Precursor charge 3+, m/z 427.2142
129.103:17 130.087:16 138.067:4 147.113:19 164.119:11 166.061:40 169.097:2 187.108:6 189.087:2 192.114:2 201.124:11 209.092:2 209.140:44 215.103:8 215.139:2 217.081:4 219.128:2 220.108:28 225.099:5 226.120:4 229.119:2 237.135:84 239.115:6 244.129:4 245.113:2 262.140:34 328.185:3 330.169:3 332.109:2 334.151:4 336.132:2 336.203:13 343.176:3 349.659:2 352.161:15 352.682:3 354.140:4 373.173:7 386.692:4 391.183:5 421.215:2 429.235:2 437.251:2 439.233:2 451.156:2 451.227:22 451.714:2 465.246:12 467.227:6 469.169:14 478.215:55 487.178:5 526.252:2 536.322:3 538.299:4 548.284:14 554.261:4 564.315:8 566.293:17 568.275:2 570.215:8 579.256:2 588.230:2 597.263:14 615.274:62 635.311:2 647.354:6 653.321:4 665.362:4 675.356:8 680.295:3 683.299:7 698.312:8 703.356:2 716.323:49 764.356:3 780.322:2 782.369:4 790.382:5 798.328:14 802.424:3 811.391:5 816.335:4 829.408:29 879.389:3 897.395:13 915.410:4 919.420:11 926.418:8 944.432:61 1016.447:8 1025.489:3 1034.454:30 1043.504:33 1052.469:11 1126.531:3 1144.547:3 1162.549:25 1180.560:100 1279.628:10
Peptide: VHVDITHSEDK - 0.99
Mods: none
Precursor error: +0.3 ppm
Intensity explained: 74%
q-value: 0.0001
Stretches of unproven order: none
Labelled peaks: 129.103 = y1-H2O; 130.087 = y1-NH3; 147.113 = y1; 187.108 = internal-VD-CO; 189.087 = internal-SE-CO; 201.124 = internal-DI-CO; 209.140 = a2; 215.103 = internal-VD; 215.139 = internal-IT; 217.081 = internal-SE; 219.128 = b2-H2O; 225.099 = internal-HS; 226.120 = b4²⁺; 229.119 = internal-DI; 237.135 = b2; 239.115 = internal-TH; 244.129 = y2-H2O; 245.113 = y2-NH3; 262.140 = y2; 328.185 = internal-VDI; 330.169 = internal-DIT; 332.109 = internal-SED; 336.132 = internal-HSE-H2O; 336.203 = b3; 349.659 = y6-H2O²⁺; 352.161 = internal-HVD; 354.140 = internal-HSE; 373.173 = y3-H2O; 391.183 = y3; 421.215 = p-H2O³⁺; 429.235 = internal-VDIT; 439.233 = internal-ITHS; 451.227 = b4; 465.246 = internal-HVDI; 467.227 = internal-DITH; 469.169 = internal-HSED; 478.215 = y4; 536.322 = a5; 564.315 = b5; 597.263 = y5-H2O; 615.274 = y5; 647.354 = b6-H2O; 665.362 = b6; 698.312 = y6-H2O; 716.323 = y6; 802.424 = b7; 811.391 = y7-H2O; 829.408 = y7; 926.418 = y8-H2O; 944.432 = y8; 1025.489 = y9-H2O; 1043.504 = y9; 1162.549 = y10-H2O; 1180.560 = y10; 1279.628 = p

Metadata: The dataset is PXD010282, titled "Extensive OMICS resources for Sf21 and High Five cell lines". The study's record names Spodoptera frugiperda and Trichoplusia ni. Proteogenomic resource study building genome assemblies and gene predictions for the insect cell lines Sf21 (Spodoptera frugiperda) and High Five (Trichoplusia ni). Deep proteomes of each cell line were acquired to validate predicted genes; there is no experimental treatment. Conditions of this sample: strain: High Five; material: cells; extract: tryptic peptides, high pH reversed-phase prefractionated; method: MaxQuant Andromeda peak list, HCD FTMS. Digestion was done with trypsin. Fragments with a clear isotope pattern were recalculated as singly charged ions.